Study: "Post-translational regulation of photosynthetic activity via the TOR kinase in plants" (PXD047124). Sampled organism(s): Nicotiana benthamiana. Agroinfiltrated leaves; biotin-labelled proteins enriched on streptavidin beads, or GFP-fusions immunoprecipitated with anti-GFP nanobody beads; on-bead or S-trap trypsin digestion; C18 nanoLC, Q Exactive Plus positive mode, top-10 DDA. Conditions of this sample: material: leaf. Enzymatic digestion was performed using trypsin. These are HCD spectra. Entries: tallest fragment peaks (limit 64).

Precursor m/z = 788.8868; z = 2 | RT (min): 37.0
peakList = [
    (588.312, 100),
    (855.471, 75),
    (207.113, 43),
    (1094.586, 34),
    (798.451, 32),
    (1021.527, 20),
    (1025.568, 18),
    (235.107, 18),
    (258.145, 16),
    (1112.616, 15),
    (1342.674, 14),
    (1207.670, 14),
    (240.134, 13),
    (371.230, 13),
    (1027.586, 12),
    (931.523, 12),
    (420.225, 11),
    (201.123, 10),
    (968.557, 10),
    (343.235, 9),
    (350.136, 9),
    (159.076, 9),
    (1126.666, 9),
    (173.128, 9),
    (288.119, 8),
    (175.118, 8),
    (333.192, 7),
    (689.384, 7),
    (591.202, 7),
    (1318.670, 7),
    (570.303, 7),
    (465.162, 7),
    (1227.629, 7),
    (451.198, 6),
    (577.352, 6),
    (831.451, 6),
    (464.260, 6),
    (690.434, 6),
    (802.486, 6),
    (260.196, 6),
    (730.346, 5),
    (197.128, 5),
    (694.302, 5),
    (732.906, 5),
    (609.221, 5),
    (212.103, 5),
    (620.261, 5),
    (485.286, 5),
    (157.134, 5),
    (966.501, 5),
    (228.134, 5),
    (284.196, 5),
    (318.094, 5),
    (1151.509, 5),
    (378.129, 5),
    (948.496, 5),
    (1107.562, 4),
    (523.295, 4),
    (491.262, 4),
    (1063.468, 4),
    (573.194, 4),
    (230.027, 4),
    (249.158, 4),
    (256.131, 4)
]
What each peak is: 159.076 int AS, 207.113 a2, 228.134 int GLG, 235.107 b2, 240.134 int SGL-H2O, 256.131 int PAS, 258.145 int SGL, 318.094 int DDS, 333.192 y2, 350.136 b3, 378.129 int FDD, 420.225 y3, 465.162 b4, 491.262 y4, 570.303 y5-H2O, 588.312 y5, 591.202 b6-H2O, 609.221 b6, 798.451 y7, 855.471 y8, 968.557 y9, 1025.568 y10, 1094.586 y11-H2O, 1112.616 y11, 1227.629 y12, 1342.674 y13
Ranking:
1) SFDDSGLGPIPASWK (firm)
Mods: none
Monoisotopic mass: 1575.7569 Da
Mass error: +1.3 ppm
Matched intensity: 64%
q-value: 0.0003
Neutral mass: 1575.759 Da